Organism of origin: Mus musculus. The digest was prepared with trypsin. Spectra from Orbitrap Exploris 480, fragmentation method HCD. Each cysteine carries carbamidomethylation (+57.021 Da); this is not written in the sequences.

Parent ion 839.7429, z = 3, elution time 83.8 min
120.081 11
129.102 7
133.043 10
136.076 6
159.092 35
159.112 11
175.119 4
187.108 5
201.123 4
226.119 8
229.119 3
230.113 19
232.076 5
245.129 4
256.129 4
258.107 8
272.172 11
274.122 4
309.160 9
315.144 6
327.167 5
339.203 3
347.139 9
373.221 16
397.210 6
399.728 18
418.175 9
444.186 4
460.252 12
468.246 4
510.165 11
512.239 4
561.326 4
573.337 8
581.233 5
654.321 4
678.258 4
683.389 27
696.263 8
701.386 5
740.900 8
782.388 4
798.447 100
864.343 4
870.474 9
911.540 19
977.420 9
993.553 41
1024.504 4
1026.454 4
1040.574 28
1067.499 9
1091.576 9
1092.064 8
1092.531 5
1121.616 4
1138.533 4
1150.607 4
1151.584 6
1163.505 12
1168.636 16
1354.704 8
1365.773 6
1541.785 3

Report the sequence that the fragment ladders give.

The precursor ion (m/z 839.7429, charge 3+) has a neutral mass of 2516.207 Da.

Reading from the C-terminal end, the y series starts at water plus a proton (19.018):
y1 175.119: +156.101 = R
y2 272.172: +97.053 = P
y3 373.221: +101.049 = T
y4 460.252: +87.031 = S
y5 573.337: +113.085 = L/I
y6 701.386: +128.049 = Q
y7 798.447: +97.061 = P
y8 911.540: +113.093 = L/I
y9 1040.574: +129.034 = E
y10 1168.636: +128.062 = Q
y11 1354.704: +186.068 = W
Whole peptide (MH+) minus the last y ion: 1162.51 = a gap, not read here

b ladder, read from the N-terminal end, beginning with a proton (1.007):
b2 187.108: +186.101 = a gap consistent with S + V
b3 347.139: +160.031 = C(+57.02)
b4 418.175: +71.036 = A
b5 581.233: +163.058 = Y
b6 696.263: +115.030 = D
b8 864.343: +168.080 = a gap consistent with A + P
b(n) 1163.505: +299.162 = a gap consistent with L/I + W

Partial sequence: <gap 186.101>CAYD<gap 168.080><gap 299.162>WQELPQLSTPR. L = Leu or Ile.

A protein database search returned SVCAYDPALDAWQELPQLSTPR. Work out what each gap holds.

- SV: calculated 186.100, observed 186.101
- PA: calculated 168.090, observed 168.080
- LDA: calculated 299.148, observed 299.162
Peptide mass: 2516.201 Da (calculated).

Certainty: firm, 99%
Marked peaks: [(798.447, "y7+"), (159.092, "imm(W)"), (1040.574, "y9+"), (683.389, "y6-H2O+"), (911.540, "y8+"), (230.113, "int QE-CO"), (399.728, "y7++"), (1168.636, "y10+"), (373.221, "y3+"), (1163.505, "b11+"), (460.252, "y4+"), (272.172, "y2+"), (510.165, "int CAYD"), (159.112, "a2+"), (133.043, "imm(C(cam))"), (418.175, "b4+"), (347.139, "b3+"), (226.119, "int PQ"), (696.263, "b6+"), (1354.704, "y11+"), (573.337, "y5+"), (258.107, "int QE"), (136.076, "imm(Y)"), (397.210, "int DPAL"), (315.144, "int WQ"), (701.386, "y6+"), (232.076, "int CA"), (187.108, "b2+"), (581.233, "b5+"), (864.343, "b8+"), (468.246, "int QELP"), (175.119, "y1+"), (654.321, "int PALDAW"), (678.258, "b6-H2O+"), (201.123, "int LS"), (1150.607, "y10-H2O+"), (444.186, "int WQE"), (229.119, "int LD"), (339.203, "int LPQ")]